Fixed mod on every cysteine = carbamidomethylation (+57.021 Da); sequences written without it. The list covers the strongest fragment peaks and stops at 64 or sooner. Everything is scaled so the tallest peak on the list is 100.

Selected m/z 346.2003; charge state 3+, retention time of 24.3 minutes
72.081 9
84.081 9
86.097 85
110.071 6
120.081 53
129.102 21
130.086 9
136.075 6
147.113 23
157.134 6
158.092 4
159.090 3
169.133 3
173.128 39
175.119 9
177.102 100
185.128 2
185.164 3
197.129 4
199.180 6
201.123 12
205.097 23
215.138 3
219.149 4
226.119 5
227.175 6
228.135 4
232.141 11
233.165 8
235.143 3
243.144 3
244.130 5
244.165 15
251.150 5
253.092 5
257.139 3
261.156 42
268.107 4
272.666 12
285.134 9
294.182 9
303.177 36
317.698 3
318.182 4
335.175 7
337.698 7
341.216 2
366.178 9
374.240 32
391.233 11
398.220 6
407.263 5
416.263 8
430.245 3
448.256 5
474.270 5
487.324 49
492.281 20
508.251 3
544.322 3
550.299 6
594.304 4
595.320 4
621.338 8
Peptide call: LDHLAALAGR
Match confidence: very high
Not ruled out: none
Error: -3.3 ppm
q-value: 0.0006
Taxon: Psylliodes chrysocephalus
Neutral mass: 1035.579 Da
Stretches of unproven order: L1-H3, L4-A5
Peak assignments:
72.081 9 unassigned
84.081 9 unassigned
86.097 85 immonium L/I
110.071 6 immonium H
120.081 53 unassigned
129.102 21 unassigned
130.086 9 unassigned
136.075 6 unassigned
147.113 23 unassigned
157.134 6 unassigned
158.092 4 y1-NH3
159.090 3 unassigned
169.133 3 unassigned
173.128 39 unassigned
175.119 9 y1
177.102 100 unassigned
185.128 2 unassigned
185.164 3 unassigned
197.129 4 unassigned
199.180 6 unassigned
201.123 12 a2
205.097 23 unassigned
215.138 3 unassigned
219.149 4 unassigned
226.119 5 unassigned
227.175 6 unassigned
228.135 4 unassigned
232.141 11 y2
233.165 8 unassigned
235.143 3 unassigned
243.144 3 unassigned
244.130 5 unassigned
244.165 15 unassigned
251.150 5 unassigned
253.092 5 unassigned
257.139 3 unassigned
261.156 42 unassigned
268.107 4 unassigned
272.666 12 unassigned
285.134 9 unassigned
294.182 9 unassigned
303.177 36 y3
317.698 3 unassigned
318.182 4 unassigned
335.175 7 unassigned
337.698 7 unassigned
341.216 2 unassigned
366.178 9 b3
374.240 32 unassigned
391.233 11 unassigned
398.220 6 unassigned
407.263 5 unassigned
416.263 8 y4
430.245 3 unassigned
448.256 5 unassigned
474.270 5 unassigned
487.324 49 unassigned
492.281 20 unassigned
508.251 3 unassigned
544.322 3 unassigned
550.299 6 b5
594.304 4 unassigned
595.320 4 unassigned
621.338 8 b6

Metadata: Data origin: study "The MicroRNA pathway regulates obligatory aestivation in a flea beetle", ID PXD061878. Species: Psylliodes chrysocephalus. Conditions of this sample: material: whole body, adult females (pool of 4). enzyme=trypsin. Peptides were fragmented with HCD and the spectra were recorded on Q Exactive.